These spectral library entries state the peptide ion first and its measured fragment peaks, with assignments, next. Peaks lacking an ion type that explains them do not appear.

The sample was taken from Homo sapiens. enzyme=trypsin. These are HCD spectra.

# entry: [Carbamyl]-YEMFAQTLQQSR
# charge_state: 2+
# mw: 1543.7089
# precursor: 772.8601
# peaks
207.076=48 "b1+"
230.113=3 "int. QT"
242.149=9 "int. LQ"
251.120=7 "int. MF-CO"
261.090=4 "int. EM"
262.150=17 "y2+"
279.115=5 "int. MF"
336.118=100 "b2+"
350.152=5 "int. MFA"
390.209=19 "y3+"
421.727=3 "y7-H2O++"
439.164=6 "a3+"
467.158=53 "b3+"
501.240=3 "y4-NH3+"
518.267=33 "y4+"
614.226=22 "b4+"
631.351=23 "y5+"
685.263=7 "b5+"
732.396=45 "y6+"
842.444=7 "y7-H2O+"
843.434=10 "y7-NH3+"
860.455=55 "y7+"
913.484=7 "y8-H2O+"
931.492=82 "y8+"
1060.547=5 "y9-H2O+"
1061.543=7 "y9-NH3+"
1078.560=56 "y9+"
1209.601=20 "y10+"
1338.641=9 "y11+"
//
Conf.: 99%

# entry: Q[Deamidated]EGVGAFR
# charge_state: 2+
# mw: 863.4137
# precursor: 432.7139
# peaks
120.081=4 "Imm-F"
129.066=2 "int. GA"
129.102=21 "int. GV-CO"
157.097=3 "int. GV"
158.092=2 "y1-NH3+"
175.119=8 "y1+"
231.097=9 "a2+"
241.082=13 "b2-H2O+"
259.092=3 "b2+"
275.160=1 "y5++"
298.103=5 "b3-H2O+"
305.161=7 "y2-NH3+"
316.115=2 "b3+"
322.187=9 "y2+"
393.225=7 "y3+"
397.172=2 "b4-H2O+"
450.246=100 "y4+"
454.192=2 "b5-H2O+"
549.315=5 "y5+"
589.311=2 "y6-NH3+"
606.336=40 "y6+"
735.380=3 "y7+"
//
Conf.: 99%

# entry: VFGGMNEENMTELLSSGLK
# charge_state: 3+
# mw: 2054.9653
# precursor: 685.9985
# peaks
120.082=68 "Imm-F"
129.103=10 "y1-H2O+"
130.087=13 "y1-NH3+"
147.114=28 "y1+"
201.125=13 "int. LS"
219.150=72 "a2+"
231.098=10 "int. TE"
244.094=7 "int. NE"
246.092=8 "int. MN"
247.146=13 "b2+"
317.219=16 "y3+"
404.252=29 "y4+"
491.284=92 "y5+"
589.251=9 "b6-NH3+"
604.368=100 "y6+"
717.454=60 "y7+"
846.497=39 "y8+"
947.543=37 "y9+"
961.383=15 "b9-NH3+"
//
Conf.: 99%